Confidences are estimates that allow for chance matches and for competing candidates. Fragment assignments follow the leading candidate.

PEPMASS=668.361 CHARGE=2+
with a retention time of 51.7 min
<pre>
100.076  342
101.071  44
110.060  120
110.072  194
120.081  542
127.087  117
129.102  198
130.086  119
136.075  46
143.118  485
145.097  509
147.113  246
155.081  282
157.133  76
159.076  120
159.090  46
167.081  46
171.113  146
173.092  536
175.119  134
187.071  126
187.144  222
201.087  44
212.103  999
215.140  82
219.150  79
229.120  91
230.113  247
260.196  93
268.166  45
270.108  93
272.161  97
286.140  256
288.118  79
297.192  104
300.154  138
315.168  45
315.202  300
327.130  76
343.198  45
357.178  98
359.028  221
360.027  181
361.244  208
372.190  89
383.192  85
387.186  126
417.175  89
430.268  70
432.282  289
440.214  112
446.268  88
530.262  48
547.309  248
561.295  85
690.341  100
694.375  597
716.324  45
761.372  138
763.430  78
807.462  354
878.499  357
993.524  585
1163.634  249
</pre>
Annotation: b3-H2O 212.103 | y6 694.375 | y9 993.524 | F immonium 120.081 | b2 173.092 | a2 145.097 | int. GL-CO 143.118 | y8 878.499 | y7 807.462 | a4 315.202 | y4 432.282 | b2-H2O 155.081 | int. GLD 286.140 | y11 1163.634 | y5 547.309 | b3 230.113 | y1 147.113 | int. TL-CO 187.144 | y3 361.244 | y1-H2O 129.102 | int. GL 171.113 | int. LDA 300.154 | int. DA 187.071 | int. TGLD 387.186 | int. TG 159.076 | y1-NH3 130.086 | b5-H2O 440.214 | int. GLDA 357.178 | int. TGL 272.161 | y2 260.196 | int. DAT-H2O 270.108 | int. LD 229.120 | int. TL 215.140 | int. DAT 288.118 | b4 343.198
Proposed peptides:
1. ATGLDALFDATLK, tentative, 50%
2. ATGLDALFDATIK, tentative, 50%
I/L variants: identical fragment masses.

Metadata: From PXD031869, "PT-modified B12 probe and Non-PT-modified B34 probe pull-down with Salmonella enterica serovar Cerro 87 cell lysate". The sample under study is from Salmonella enterica subsp. enterica serovar Cerro. Pull-down of proteins from Salmonella enterica serovar Cerro 87 lysate using biotinylated DNA probes with or without phosphorothioate (PT) modification. The design compares proteins bound to the PT-modified probe (B12) with those bound to the non-PT probe (B34), which has the same sequence. Streptavidin bead pull-down with biotinylated DNA probes, SDS-PAGE, in-gel trypsin digestion, Strata X desalting, nano-LC C18 (44 min gradient), Q Exactive HCD MS/MS, Mascot search. Experimental condition: strain: Cerro 87; material: cell lysate pull-down; medium: LB; treatment: PT-modified DNA probe B12 pull-down. Enzyme used for proteolysis: trypsin. Note that the instrument was Q Exactive.